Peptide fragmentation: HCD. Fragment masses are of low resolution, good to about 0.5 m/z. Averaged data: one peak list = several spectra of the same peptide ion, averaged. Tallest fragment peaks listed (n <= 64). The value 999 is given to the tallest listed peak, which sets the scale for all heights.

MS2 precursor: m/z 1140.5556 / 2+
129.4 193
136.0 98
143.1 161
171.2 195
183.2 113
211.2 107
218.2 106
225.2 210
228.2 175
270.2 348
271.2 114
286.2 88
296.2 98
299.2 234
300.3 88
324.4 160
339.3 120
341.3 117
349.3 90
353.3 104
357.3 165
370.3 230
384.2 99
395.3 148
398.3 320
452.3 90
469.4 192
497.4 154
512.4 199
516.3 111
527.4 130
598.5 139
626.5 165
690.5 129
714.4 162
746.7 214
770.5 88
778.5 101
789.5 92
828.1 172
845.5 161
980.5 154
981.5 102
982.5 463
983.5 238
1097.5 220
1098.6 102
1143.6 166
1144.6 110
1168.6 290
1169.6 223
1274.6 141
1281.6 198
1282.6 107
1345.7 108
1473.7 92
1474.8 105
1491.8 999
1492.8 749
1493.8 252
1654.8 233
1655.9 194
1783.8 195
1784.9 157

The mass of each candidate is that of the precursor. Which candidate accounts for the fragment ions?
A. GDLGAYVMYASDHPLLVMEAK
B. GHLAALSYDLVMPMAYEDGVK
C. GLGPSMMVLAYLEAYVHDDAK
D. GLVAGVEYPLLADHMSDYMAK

Pick D, GLVAGVEYPLLADHMSDYMAK. In terms of matched b and y ions, the counts are 4 for A, 0 for B, 3 for C and 21 for D.

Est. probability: 99%
Fragment ions:
218.2	y2 +AK
349.3	y3 +M
512.4	y4 +Y
714.4	y6 +SD
845.5	y7 +M
982.5	y8 +H
1097.5	y9 +D
1168.6	y10 +A
1281.6	y11 +L
1491.8	y13 +PL
746.7	y13(2+)
1654.8	y14 +Y
828.1	y14(2+)
1783.8	y15 +E
171.2	b2 +GL
270.2	b3 +V
341.3	b4 +A
398.3	b5 +G
497.4	b6 +V
626.5	b7 +E
789.5	b8 +Y
1473.7	y13-18
1474.8	y13-17
143.1	a2
370.3	a5
469.4	a6
598.5	a7
983.5	y8 isotope
1098.6	y9 isotope
1169.6	y10 isotope
1282.6	y11 isotope
1492.8	y13 isotope
1655.9	y14 isotope
1784.9	y15 isotope